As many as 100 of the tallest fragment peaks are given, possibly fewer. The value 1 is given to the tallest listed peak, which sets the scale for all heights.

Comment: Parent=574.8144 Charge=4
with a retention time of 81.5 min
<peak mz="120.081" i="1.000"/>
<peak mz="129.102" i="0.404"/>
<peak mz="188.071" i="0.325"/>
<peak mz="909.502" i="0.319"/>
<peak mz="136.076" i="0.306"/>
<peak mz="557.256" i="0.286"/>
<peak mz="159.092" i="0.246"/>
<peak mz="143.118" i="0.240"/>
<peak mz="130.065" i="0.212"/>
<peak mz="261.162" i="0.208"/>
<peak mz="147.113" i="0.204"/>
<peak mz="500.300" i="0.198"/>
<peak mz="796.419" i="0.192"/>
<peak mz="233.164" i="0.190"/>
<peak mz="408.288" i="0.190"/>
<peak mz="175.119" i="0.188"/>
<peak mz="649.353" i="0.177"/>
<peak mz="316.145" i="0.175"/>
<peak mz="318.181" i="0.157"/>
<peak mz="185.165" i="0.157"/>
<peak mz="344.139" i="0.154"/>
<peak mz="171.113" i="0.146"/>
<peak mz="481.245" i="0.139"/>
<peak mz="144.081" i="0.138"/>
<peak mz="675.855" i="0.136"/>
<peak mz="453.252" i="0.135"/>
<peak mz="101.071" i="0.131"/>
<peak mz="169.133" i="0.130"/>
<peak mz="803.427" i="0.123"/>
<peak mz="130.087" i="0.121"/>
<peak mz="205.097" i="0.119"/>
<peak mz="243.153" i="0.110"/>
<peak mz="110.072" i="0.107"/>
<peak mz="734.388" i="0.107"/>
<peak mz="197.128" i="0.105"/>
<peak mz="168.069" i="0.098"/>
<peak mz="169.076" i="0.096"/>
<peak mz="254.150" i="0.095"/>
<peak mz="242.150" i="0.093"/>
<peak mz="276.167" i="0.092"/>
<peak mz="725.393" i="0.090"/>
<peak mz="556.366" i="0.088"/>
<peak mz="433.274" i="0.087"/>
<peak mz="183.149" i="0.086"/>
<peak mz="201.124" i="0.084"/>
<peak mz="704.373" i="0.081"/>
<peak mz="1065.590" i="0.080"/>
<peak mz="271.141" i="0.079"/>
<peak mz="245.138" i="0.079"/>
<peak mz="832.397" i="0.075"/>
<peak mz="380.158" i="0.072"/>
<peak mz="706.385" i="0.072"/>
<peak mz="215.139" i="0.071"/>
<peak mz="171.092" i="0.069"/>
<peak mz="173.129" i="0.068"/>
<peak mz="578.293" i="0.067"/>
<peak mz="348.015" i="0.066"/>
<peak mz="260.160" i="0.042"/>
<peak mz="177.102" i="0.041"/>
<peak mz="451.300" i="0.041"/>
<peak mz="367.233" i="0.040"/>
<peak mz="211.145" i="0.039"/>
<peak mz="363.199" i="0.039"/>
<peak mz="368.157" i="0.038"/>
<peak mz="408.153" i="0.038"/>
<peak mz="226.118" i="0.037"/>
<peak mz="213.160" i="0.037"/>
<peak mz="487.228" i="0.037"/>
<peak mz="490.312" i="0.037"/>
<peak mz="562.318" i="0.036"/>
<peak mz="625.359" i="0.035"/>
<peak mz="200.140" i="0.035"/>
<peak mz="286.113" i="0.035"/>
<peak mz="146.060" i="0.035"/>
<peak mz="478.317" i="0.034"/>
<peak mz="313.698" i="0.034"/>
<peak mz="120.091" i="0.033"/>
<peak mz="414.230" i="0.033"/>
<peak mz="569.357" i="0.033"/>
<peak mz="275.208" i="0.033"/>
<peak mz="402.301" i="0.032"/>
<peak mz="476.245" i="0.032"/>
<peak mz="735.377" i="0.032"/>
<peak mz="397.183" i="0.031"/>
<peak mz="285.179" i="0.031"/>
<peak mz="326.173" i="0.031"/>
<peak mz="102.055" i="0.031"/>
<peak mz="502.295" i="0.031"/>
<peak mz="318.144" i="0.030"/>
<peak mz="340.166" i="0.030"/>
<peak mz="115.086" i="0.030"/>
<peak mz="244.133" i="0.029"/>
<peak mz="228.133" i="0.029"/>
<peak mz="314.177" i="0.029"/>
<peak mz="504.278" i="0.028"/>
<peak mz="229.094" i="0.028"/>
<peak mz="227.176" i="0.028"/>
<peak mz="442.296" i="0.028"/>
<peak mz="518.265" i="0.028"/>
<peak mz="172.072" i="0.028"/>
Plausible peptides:
1) IFGYPVGIVGNNGVLFSESAKK	high, 99%
Mods: none
Calculated monoisotopic mass: 2295.2263 Da
Intensity explained: 44%
Bonds covered: 15 of 21
Protein match: Methylcrotonoyl-CoA carboxylase beta chain, mitochondrial (MCCC2, Q9HCC0)
Position in protein: 362-383
Protein's organism: Homo sapiens
Observed mass: 2295.228 Da
Peak labels: imm E = 102.055 | imm F = 120.081 | y1-18 = 129.102 | y1-17 = 130.087 | imm Y = 136.076 | y1 = 147.113 | a2 = 233.164 | b2-18 = 243.153 | PVG internal = 254.150 | b2 = 261.162 | VGN internal = 271.141 | y2 = 275.208 | GNN internal = 286.113 | GYP internal = 318.144 | b3 = 318.181 | PVGI internal = 367.233 | FGY internal = 368.157 | y4 = 433.274 | a4 = 453.252 | b4 = 481.245 | y5 = 562.318 | b5 = 578.293 | y6 = 649.353 | y13^2 = 675.855 | y14^2 = 725.393 | b7 = 734.388 | y7 = 796.419 | y8 = 909.502 | y10 = 1065.590

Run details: The analysed material came from Homo sapiens. Recorded for this sample: material: liver tissue; method: LC-MS/MS, Q Exactive HF. Peptides were produced with trypsin as the protease. Fragmented using HCD.